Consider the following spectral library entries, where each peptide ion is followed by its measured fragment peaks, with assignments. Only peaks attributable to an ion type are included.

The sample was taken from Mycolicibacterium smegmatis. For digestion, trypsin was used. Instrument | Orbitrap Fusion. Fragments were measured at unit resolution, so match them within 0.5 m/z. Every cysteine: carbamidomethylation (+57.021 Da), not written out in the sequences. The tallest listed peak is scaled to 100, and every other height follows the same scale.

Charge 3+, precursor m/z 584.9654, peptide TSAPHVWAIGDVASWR
159.10 -- 38 W immonium
161.11 -- 16 a2
171.09 -- 20 b2-H2O
175.19 -- 41 y1
189.09 -- 13 b2
232.17 -- 14 a3
242.10 -- 10 b3-H2O
344.19 -- 17 y2-NH3
448.25 -- 40 y3
449.17 -- 11 y3 isotope
494.25 -- 21 b5
519.30 -- 100 y4
575.32 -- 11 b6-H2O
593.33 -- 22 b6
594.27 -- 10 b6 isotope
618.33 -- 56 y5
733.46 -- 23 y6
734.38 -- 11 y6 isotope
772.36 -- 17 y7-H2O
779.48 -- 12 b7
790.37 -- 85 y7
791.43 -- 39 y7 isotope
850.43 -- 42 b8
851.42 -- 26 b8 isotope
903.50 -- 18 y8
904.55 -- 9 y8 isotope
974.59 -- 13 y9
1160.59 -- 10 y10
ID confidence: almost certain, 99%

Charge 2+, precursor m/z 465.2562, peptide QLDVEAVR
157.12 -- 100 y1-H2O
175.12 -- 84 y1
214.13 -- 24 a2
224.16 -- 15 b2-H2O
225.13 -- 45 b2-NH3
242.17 -- 9 b2
274.21 -- 13 y2
345.25 -- 48 y3
456.38 -- 64 precursor-H2O++
474.27 -- 99 y4
475.18 -- 24 y4 isotope
567.39 -- 11 b5-H2O
573.39 -- 43 y5
574.30 -- 9 y5 isotope
688.40 -- 82 y6
689.52 -- 20 y6 isotope
801.36 -- 12 y7
ID confidence: almost certain, 99%

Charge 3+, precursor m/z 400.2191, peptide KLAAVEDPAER
157.06 -- 21 y1-H2O or b3++
214.16 -- 52 a2
224.14 -- 16 b2-H2O
225.19 -- 25 b2-NH3
242.15 -- 32 b2 or b5++
285.31 -- 100 a3
357.15 -- 25 y3-H2O
375.21 -- 30 y3
384.28 -- 25 b4
472.27 -- 61 y4
473.26 -- 20 y4 isotope
ID confidence: highly likely, 95%